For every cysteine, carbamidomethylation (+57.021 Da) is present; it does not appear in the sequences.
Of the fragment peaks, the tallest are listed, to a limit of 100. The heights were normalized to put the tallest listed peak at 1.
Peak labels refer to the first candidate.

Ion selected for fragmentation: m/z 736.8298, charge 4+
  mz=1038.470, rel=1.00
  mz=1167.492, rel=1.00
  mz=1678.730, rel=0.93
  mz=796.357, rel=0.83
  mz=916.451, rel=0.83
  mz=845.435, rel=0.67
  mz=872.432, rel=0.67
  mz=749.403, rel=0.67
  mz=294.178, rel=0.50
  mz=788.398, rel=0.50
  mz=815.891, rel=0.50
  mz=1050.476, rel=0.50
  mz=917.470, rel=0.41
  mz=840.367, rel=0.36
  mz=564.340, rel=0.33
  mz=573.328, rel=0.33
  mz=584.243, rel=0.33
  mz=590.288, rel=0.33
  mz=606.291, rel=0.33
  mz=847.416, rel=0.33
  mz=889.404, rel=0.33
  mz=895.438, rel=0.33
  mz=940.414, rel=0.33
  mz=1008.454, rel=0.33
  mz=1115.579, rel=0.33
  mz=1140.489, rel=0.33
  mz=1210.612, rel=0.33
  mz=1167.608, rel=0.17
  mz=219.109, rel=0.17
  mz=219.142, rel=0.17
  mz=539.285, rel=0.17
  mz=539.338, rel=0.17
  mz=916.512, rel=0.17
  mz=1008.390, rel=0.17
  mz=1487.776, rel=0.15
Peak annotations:
294.178,y2
564.340,b4
584.243,b9++
749.403,y6
796.357,y14++
847.416,y7-NH3
889.404,y16++
1038.470,b8
1050.476,y9
1167.492,b9
1678.730,y15
Possible identities: {"FRLFDDEDEVSSTESHADDPLMNFK": "90%"}
Molecular formula: C127H186N32O47S; Intensity explained: 45%; Precursor neutral mass: 2943.290 Da; Order taken from the database: F1-F4, D5-D8, S12-H16, A17-D19, P20-N23, F24-K25

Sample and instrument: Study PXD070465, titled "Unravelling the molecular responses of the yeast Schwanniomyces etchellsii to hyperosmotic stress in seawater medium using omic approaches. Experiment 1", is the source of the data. Cells lysed, protein cleaned on 1D SDS-PAGE gel, trypsin digestion; nanoLC C18, 45 min gradient, TripleTOF 6600plus in SWATH mode, spectral library from gel slices. Proteolytic enzyme: trypsin. Instrument: TripleTOF 6600+.